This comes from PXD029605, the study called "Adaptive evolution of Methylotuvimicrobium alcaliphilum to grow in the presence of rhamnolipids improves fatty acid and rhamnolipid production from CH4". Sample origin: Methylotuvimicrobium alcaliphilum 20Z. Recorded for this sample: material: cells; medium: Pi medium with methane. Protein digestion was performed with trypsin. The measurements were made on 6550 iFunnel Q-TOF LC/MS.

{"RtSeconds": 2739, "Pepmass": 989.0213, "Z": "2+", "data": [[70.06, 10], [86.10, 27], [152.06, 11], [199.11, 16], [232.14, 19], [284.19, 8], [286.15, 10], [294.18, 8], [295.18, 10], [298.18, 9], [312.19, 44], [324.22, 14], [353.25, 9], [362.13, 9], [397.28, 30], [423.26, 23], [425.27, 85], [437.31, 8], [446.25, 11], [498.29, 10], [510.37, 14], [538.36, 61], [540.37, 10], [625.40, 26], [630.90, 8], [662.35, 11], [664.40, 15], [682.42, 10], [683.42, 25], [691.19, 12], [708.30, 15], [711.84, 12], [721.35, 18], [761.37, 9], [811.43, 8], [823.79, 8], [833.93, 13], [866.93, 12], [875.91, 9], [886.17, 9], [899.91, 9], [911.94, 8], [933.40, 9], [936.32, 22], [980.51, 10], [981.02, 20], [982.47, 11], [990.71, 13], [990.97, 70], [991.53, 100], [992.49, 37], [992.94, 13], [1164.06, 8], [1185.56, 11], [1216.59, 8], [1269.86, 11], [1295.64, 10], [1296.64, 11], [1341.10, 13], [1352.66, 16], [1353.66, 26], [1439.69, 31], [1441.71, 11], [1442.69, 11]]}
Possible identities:
1. TPLIISGPTEESTDIYIK (0.90)
Precursor mass error: -3.7 ppm | Intensity explained: 52% | Cleavages seen: 8 of 17 | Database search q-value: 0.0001 | Protein match: Protein translocase subunit SecA (secA, G4SYC8) | Position in protein: 221-238 | Order taken from the database: T1-P2, P8-D14, Y16-K18
What each peak is: imm P = 70.06, imm L/I = 86.10, b2 = 199.11, a3 = 284.19, b3-18 = 294.18, b3 = 312.19, a4 = 397.28, y3 = 423.26, b4 = 425.27, a5 = 510.37, b5 = 538.36, b6 = 625.40, b7-18 = 664.40, b7 = 682.42, y13-17^2 = 711.84, prec-17^2 = 980.51, b10-18 = 991.53, y11 = 1295.64, y11 13C = 1296.64, y12 = 1352.66, y12 13C = 1353.66, y13 = 1439.69, b14 = 1441.71